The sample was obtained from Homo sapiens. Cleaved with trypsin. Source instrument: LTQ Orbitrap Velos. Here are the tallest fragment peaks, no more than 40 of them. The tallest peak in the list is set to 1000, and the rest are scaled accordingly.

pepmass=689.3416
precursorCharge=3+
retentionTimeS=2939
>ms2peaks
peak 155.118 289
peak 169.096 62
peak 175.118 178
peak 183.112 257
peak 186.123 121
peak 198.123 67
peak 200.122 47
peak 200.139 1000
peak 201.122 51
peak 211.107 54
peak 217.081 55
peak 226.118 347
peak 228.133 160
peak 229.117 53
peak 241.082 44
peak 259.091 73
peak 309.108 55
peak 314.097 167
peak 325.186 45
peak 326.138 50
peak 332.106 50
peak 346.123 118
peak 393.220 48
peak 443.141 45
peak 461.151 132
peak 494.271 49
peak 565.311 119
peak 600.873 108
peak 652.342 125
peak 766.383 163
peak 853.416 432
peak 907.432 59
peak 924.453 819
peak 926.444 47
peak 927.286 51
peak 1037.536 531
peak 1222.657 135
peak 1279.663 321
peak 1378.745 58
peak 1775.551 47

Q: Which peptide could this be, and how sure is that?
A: NIDSEEVGK[Carbamidomethyl]IASNSATAFR
Posterior probability: 0.85
Also possible: none close

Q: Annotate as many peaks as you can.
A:
y_1: 175.118
a_2: 200.139
int(ID-CO): 201.122
b_2-NH3: 211.107
int(SE): 217.081
b_2: 228.133
int(ID): 229.117
int(EE-H2O): 241.082
int(EE): 259.091
int(DSE-H2O): 314.097
b_3-NH3: 326.138
int(DSE): 332.106
int(SEE): 346.123
y_3: 393.220
int(DSEE): 461.151
y_4: 494.271
y_5: 565.311
y_6: 652.342
y_7: 766.383
y_8: 853.416
y_9-NH3: 907.432
y_9: 924.453
y_10: 1037.536
y_11: 1222.657
y_12: 1279.663
y_13: 1378.745

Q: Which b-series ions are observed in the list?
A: b2.

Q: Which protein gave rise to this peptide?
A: Collagen alpha-3(VI) chain (COL6A3, P12111), residues 1780 to 1798.

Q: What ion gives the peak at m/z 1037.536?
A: Identity of m/z 1037.536: y_10 - the last 10 residues (IASNSATAFR), charge 1+.